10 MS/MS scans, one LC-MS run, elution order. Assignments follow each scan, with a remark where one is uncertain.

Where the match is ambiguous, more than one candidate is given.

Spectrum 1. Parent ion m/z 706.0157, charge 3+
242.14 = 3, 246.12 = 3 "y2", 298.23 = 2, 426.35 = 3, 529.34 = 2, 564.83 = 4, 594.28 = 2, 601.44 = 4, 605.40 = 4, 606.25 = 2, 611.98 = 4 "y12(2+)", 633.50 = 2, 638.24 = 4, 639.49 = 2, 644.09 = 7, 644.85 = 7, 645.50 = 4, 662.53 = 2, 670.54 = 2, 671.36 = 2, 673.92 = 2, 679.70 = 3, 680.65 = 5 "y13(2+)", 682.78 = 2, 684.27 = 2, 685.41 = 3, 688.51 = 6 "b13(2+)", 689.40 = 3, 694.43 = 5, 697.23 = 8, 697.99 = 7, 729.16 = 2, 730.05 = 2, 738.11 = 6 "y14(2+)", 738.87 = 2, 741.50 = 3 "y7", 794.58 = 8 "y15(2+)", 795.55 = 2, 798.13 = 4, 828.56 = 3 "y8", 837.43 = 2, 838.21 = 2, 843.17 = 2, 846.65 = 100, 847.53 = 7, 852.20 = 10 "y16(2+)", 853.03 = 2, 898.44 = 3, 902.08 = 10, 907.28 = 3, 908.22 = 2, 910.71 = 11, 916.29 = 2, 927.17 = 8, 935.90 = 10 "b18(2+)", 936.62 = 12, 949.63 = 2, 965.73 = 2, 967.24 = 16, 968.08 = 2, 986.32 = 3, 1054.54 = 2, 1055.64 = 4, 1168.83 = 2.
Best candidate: ADVQDLN[Deamidated]HGTVHSPSPVDVK, probability 90%
Order not fixed by the main ion series: A1-Q4, G9-H12, P14-D18, V19-K20

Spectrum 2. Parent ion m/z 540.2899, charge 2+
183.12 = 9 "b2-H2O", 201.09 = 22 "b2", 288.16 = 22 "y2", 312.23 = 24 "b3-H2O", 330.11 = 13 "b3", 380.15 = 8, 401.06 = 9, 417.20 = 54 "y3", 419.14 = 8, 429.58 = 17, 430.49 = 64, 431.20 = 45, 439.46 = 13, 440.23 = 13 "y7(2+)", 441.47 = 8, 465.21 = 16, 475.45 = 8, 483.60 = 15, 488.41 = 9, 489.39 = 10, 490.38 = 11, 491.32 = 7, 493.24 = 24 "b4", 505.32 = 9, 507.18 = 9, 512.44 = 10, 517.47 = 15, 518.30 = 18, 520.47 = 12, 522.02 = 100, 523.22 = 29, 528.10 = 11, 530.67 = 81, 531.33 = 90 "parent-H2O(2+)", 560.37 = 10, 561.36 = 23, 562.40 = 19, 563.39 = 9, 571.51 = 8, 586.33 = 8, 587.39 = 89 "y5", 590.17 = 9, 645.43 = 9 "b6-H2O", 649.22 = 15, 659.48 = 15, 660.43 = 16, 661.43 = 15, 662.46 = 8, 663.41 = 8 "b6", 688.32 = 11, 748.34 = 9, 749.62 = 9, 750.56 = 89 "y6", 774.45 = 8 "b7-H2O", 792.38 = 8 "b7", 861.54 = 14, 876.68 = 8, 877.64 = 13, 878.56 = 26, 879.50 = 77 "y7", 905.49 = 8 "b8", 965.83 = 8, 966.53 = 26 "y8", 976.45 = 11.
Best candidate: LSEYGLQ[Deamidated]LR, probability 99%
Order not fixed by the main ion series: G5-L6

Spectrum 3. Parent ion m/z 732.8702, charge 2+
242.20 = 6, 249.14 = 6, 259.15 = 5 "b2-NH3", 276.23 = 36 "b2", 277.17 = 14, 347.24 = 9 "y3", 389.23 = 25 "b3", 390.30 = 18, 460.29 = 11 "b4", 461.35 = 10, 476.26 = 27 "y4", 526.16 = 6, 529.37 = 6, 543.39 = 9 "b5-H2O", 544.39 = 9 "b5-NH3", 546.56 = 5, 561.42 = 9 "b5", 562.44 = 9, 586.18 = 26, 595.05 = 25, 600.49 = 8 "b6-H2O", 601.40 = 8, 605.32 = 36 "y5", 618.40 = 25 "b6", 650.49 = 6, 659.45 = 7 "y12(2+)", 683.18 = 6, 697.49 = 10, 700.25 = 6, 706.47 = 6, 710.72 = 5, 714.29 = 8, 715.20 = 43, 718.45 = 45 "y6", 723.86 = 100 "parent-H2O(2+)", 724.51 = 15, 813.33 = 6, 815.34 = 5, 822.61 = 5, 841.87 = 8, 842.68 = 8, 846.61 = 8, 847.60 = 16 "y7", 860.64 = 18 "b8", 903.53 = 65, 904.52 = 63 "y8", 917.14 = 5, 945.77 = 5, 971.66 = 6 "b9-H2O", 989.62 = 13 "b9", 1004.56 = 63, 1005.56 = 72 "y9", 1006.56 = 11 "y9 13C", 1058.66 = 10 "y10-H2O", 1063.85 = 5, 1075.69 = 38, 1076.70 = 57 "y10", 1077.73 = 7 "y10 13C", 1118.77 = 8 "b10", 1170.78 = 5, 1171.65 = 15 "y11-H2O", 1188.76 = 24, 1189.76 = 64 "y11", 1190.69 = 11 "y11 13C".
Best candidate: FQLATGQ[Deamidated]LEETAR, probability 98%
Order not fixed by the main ion series: T11-R13

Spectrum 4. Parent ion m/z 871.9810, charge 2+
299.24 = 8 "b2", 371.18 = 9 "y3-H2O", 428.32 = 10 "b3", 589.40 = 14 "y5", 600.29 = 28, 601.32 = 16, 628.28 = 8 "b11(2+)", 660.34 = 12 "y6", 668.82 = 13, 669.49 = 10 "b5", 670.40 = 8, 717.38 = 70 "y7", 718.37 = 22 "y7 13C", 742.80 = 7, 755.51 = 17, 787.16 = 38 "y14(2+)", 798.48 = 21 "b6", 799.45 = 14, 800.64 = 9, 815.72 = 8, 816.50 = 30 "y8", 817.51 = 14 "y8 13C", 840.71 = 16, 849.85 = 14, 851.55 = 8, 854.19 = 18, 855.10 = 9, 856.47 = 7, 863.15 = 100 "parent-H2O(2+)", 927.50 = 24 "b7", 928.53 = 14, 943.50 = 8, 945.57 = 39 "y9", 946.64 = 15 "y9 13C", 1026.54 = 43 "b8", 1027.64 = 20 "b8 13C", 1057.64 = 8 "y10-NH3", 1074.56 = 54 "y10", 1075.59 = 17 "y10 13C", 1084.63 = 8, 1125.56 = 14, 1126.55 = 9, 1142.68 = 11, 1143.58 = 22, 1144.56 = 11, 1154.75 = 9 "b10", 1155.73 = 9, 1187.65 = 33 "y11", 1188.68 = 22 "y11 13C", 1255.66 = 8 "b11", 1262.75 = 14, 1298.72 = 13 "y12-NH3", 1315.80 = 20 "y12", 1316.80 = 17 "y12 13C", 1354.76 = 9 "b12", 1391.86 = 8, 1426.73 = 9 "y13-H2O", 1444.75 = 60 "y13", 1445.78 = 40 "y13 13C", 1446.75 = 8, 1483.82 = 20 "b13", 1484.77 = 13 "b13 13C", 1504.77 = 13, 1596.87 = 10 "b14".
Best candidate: [Carbamidomethyl]-LKEQLEEVGATVEIK, probability 35% / [Carbamidomethyl]-LKEQLEEVGATVELK, probability 35% / another sequence or form, probability 30%
The I/L forms fit the peaks equally well.

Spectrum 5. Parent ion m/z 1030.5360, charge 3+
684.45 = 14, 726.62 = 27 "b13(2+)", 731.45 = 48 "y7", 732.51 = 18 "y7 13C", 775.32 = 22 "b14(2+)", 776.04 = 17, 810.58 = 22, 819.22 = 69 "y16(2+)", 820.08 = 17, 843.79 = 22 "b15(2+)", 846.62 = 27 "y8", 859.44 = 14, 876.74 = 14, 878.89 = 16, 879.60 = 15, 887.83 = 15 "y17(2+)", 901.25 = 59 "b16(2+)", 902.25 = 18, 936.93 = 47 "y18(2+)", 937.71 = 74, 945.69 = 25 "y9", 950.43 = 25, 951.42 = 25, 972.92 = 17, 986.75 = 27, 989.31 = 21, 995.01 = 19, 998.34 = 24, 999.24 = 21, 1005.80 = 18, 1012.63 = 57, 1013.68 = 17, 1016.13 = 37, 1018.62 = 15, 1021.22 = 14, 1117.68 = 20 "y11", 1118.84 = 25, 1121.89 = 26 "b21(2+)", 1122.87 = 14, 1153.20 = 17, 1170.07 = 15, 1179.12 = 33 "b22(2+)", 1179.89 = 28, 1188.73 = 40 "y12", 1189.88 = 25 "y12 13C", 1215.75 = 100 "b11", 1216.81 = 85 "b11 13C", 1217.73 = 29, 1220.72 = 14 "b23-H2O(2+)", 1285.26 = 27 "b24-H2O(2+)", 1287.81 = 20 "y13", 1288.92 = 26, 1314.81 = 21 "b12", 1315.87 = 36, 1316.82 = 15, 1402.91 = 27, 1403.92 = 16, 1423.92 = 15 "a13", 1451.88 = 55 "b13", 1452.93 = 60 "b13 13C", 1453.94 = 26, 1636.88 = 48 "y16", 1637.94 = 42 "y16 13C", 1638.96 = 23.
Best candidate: RAGVITFNLQDVHPHDVATAVDTEGVAVR picked at isotope +2, probability 65% / RAGVITFNLQ[Deamidated]DVHPHDVATAVDTEGVAVR picked at isotope +1, probability 30% / RAGVITFN[Deamidated]LQDVHPHDVATAVDTEGVAVR picked at isotope +1, probability 5%
The extra dalton could be deamidation or an isotope peak.

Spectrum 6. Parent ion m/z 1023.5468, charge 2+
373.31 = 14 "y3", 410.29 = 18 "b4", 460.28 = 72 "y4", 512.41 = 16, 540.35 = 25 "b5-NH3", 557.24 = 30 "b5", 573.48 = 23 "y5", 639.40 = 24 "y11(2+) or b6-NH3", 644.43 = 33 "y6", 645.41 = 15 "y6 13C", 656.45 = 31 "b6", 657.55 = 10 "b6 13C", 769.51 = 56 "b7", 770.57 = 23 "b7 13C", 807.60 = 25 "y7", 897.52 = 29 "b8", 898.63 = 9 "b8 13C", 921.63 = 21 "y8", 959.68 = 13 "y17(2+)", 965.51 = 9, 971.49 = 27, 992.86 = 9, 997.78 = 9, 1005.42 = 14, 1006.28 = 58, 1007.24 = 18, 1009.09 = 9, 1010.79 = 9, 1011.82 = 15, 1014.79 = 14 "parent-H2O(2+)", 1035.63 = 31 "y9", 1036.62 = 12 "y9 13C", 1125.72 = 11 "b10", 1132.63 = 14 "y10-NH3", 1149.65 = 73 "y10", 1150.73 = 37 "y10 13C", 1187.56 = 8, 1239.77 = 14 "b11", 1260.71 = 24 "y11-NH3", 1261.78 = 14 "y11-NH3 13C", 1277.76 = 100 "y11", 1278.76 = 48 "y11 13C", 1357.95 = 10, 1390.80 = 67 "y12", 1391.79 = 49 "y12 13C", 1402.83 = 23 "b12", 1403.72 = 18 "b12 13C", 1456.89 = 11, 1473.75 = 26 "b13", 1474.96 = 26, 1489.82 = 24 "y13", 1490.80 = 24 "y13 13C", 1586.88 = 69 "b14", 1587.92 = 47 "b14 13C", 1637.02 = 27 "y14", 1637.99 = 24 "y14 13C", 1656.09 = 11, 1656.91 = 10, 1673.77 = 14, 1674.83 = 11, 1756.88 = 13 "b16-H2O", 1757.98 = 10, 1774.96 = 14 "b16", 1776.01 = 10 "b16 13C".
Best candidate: [Carbamidomethyl]-APAIFVIQNNNYAISTPR, probability 90%
Order not fixed by the main ion series: P2-I4, P17-R18

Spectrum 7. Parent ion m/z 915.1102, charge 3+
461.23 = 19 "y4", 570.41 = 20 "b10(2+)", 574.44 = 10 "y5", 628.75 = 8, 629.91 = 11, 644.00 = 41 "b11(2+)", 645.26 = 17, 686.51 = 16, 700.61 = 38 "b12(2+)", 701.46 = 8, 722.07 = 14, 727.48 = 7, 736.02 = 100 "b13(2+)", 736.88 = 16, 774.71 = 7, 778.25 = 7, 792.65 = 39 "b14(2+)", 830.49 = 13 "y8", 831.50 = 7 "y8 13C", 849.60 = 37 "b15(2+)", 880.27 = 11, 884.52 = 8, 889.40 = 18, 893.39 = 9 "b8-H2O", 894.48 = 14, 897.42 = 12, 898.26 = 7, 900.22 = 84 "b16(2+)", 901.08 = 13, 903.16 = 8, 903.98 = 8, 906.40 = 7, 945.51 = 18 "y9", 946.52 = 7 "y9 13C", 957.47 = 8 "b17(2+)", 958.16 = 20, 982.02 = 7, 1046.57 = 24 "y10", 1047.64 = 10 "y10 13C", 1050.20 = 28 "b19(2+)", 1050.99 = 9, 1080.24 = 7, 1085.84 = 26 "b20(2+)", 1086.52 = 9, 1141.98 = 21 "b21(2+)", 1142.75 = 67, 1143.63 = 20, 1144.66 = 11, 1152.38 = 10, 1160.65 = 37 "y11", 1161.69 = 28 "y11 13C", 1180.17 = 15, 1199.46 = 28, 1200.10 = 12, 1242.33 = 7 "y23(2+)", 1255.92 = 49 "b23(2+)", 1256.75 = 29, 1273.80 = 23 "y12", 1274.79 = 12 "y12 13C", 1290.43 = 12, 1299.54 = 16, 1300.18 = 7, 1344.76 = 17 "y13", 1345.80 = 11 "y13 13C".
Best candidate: M[Oxidation]ID[Dehydrated]HGMNNVEFIAINTDGQALNLSK, probability 50% / M[Oxidation]IDHGMNNVE[Dehydrated]FIAINTDGQALNLSK, probability 25% / MIDHGM[Oxidation]NNVE[Dehydrated]FIAINTDGQALNLSK, probability 10% / another sequence or form, probability 15%
These differ only in where the modification sits.

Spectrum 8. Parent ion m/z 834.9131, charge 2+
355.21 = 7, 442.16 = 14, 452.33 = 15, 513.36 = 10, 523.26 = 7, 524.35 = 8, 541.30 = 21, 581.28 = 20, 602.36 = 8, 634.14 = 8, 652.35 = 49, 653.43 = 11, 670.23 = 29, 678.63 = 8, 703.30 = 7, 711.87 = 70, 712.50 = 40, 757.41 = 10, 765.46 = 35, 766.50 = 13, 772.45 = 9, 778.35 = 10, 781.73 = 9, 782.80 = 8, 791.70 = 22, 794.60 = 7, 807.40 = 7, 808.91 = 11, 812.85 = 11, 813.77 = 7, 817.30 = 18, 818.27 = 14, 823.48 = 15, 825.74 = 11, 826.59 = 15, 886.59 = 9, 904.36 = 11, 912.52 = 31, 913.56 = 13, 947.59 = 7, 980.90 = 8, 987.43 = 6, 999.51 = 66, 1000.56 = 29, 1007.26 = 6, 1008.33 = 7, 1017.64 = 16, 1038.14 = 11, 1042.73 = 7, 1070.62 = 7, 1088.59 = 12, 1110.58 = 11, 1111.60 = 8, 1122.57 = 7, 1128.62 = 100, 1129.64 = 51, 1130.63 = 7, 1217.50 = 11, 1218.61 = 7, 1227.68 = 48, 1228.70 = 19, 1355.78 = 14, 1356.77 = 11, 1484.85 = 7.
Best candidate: no reliable match

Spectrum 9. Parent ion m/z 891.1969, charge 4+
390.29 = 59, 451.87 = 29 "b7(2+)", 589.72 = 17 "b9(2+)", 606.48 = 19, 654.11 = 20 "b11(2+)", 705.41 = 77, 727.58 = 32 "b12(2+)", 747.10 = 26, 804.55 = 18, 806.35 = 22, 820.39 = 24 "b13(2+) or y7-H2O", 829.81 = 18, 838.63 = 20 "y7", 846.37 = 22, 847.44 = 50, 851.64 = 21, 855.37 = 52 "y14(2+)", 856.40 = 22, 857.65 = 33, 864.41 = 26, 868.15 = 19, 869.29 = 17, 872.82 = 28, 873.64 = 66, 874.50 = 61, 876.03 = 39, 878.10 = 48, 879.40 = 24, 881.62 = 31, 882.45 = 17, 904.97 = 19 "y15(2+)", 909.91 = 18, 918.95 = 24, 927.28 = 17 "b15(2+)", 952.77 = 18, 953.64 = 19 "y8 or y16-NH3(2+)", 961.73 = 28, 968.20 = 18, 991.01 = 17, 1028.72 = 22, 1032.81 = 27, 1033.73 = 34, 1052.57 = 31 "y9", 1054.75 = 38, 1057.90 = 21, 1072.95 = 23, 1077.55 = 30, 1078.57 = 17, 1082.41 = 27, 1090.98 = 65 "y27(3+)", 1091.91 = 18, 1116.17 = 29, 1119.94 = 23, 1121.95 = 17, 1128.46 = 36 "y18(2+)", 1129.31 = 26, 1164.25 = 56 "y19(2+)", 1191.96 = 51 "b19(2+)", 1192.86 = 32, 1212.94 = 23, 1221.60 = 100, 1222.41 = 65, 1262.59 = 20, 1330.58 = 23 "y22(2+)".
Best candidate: YQNKRPDYIGAFWNVVN[Deamidated]WEKVDELYNATK, probability 35% / YQNKRPDYIGAFWNVVNWEKVDELYNATK picked at isotope +1, probability 25% / YQNKRPDYIGAFWN[Deamidated]VVNWEKVDELYNATK, probability 20% / another sequence or form, probability 20%

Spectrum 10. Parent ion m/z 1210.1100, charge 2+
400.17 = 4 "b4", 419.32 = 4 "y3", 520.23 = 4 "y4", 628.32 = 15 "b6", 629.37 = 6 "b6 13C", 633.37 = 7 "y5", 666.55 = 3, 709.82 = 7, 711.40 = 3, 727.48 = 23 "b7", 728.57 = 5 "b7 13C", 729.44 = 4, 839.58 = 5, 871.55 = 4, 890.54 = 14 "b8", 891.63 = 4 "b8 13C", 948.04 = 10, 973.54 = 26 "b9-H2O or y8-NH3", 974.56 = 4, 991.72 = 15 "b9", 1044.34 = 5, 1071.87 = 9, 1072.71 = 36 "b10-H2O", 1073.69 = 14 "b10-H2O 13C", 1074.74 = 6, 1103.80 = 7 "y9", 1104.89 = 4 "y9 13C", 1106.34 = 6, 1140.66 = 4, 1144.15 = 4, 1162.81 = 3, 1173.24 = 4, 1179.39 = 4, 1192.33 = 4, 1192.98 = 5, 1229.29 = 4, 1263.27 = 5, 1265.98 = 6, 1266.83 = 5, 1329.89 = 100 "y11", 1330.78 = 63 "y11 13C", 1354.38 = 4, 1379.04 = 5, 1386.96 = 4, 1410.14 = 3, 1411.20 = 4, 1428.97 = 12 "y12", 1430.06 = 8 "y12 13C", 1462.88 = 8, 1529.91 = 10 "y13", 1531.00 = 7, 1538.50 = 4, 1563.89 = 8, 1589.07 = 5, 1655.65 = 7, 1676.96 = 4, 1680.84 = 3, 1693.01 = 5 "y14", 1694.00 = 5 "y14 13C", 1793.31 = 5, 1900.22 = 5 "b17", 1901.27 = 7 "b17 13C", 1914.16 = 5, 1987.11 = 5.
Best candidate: [Carbamidomethyl]-VGGELDVYTVPELEEVLTPM[Oxidation]R, probability 65% / [Carbamidomethyl]-VGGELDVYTVPELEEVLTP[Oxidation]MR, probability 5% / another sequence or form, probability 30%
These differ only in where the modification sits.

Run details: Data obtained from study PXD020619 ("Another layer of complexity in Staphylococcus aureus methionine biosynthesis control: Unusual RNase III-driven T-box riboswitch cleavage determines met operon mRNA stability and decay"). The material is from Staphylococcus aureus subsp. aureus str. Newman. Experimental condition: strain: Newman; material: cells; medium: chemically defined medium without methionine; treatment: methionine addition after methionine deprivation; dose: 10 mM methionine; time: 60 min after methionine addition; method: Orbitrap Elite, label-free. The proteins underwent trypsin digestion. Peptide fragmentation: CID. Low-resolution MS/MS; allow 0.5 m/z on fragment masses.